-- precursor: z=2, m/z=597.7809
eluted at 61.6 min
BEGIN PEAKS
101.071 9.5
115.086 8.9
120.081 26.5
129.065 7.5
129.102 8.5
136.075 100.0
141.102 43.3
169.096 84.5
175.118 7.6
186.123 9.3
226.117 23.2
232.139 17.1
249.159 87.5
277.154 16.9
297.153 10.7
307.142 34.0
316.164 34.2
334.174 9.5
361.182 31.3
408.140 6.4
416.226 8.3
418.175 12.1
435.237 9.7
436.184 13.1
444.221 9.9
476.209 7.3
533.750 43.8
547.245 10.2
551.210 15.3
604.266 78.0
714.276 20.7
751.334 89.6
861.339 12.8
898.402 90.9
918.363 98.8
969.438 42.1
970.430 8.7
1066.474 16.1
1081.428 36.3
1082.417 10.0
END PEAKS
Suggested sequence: GAPAFFGADEGR (prob. 99%)
PTMs: none | Calculated monoisotopic mass: 1193.5465 Da | Bonds covered: 10 of 11 | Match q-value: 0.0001 | Neutral mass: 1193.547 Da
Annotated peaks: 101.071 [a2] | 120.081 [Imm-F] | 129.065 [b2] | 141.102 [internal AP-CO] | 169.096 [internal AP] | 175.118 [y1] | 226.117 [b3] | 232.139 [y2] | 297.153 [b4] | 316.164 [internal PAF] | 361.182 [y3] | 416.226 [a5] | 444.221 [b5] | 476.209 [y4] | 533.750 [y10^2] | 547.245 [y5] | 604.266 [y6] | 751.334 [y7] | 898.402 [y8] | 969.438 [y9]
Likely also present: IYGFYDEC(+57.02)K/2 at m/z 597.76, with 277.154 [b2] | 307.142 [y2] | 334.174 [b3] | 436.184 [y3] | 551.210 [y4] | 714.276 [y5] | 861.339 [y6] | 918.363 [y7] | 1081.428 [y8]

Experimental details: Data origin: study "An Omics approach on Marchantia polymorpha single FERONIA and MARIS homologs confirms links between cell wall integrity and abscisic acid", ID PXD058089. Sampled organism(s): Marchantia polymorpha. The sample: run type: fraction series; material: thallus with rhizoids; pooled conditions: Tak-1, Tak-2, Mpfer-1, Mpmri-1; extract: strong cation exchange fractionation; fraction: SCX fraction 7. The peptides result from digestion with trypsin. Which instrument and fragmentation? Q Exactive Plus and HCD.